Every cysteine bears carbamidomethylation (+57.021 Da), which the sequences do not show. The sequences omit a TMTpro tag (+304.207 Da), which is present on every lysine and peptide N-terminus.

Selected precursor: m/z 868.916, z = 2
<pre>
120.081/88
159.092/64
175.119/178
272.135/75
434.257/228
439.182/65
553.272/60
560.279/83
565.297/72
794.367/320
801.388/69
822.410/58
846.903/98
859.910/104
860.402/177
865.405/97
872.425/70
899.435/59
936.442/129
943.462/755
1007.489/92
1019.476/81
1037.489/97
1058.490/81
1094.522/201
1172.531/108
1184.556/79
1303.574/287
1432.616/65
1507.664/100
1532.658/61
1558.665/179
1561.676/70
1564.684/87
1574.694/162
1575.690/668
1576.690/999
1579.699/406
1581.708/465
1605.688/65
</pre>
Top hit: EMNDAATFYTNR (confidence 99%)
Share of listed intensity explained: 44%; Backbone bonds with an ion: 9 of 11; Protein: Adenylyl cyclase-associated protein 2 (Cap2, Q9CYT6); Position in protein: 158-169; Protein's organism: Mus musculus; Measured neutral mass: 1735.817 Da
Explained peaks:
- 943.462: y8
- 794.367: b4
- 1303.574: y11
- 434.257: b1
- 175.119: y1
- 860.402: p-NH3^2
- 936.442: b6
- 1172.531: y10
- 859.910: p-H2O^2
- 1037.489: b7
- 865.405: b5
- 120.081: immonium F
- 1019.476: b7-H2O
- 1058.490: y9
- 1184.556: b8
- 272.135: y2-NH3
- 565.297: b2
- 872.425: y7
- 801.388: y6
- 553.272: y4

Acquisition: The sample analysed here came from Mus musculus. Conditions of this sample: extract: streptavidin-enriched biotinylated proteins; fraction: fraction 3. The digestion used trypsin. Precursors were fragmented using HCD.